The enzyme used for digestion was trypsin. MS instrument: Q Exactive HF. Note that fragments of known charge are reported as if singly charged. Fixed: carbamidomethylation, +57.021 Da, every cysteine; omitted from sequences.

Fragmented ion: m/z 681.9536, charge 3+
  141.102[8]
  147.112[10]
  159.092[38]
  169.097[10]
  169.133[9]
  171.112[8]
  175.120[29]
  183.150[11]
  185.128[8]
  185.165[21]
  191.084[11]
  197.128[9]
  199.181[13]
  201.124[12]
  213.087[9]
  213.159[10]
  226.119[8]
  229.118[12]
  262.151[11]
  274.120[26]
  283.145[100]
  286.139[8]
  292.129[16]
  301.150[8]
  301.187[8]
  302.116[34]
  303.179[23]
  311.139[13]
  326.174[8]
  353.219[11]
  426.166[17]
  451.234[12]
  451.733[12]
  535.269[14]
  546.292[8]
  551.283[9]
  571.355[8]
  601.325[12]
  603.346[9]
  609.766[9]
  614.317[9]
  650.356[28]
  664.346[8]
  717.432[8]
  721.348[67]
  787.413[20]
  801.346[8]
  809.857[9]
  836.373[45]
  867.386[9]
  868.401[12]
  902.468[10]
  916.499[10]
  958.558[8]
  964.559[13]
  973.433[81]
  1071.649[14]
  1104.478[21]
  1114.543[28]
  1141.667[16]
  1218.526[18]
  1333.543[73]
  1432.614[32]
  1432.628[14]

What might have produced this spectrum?
YFDWVDNMHDWCISR
How sure: 99%
Lower-ranked matches: none in contention

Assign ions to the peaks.
283.15 = a2 | 973.43 = y7 | 1333.54 = y10 | 721.35 = y5 | 836.37 = y6 | 159.09 = imm. W | 302.12 = int. DW | 1432.61 = y11 | 175.12 = y1 | 274.12 = int. CI | 1104.48 = y8 | 1218.53 = y9 | 426.17 = b3 | 535.27 = y4 | 311.14 = b2 | 201.12 = int. IS | 262.15 = y2 | 609.77 = y9++ | 809.86 = y12++ | 801.35 = y12-NH3++

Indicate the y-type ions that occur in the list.
y1, y2, y4, y5, y6, y7, y8, y9, y10, y11 and y12.

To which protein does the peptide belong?
Valine--tRNA ligase (valS, A0ABY3Z8G7), residues 406 to 420.

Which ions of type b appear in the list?
b2 and b3.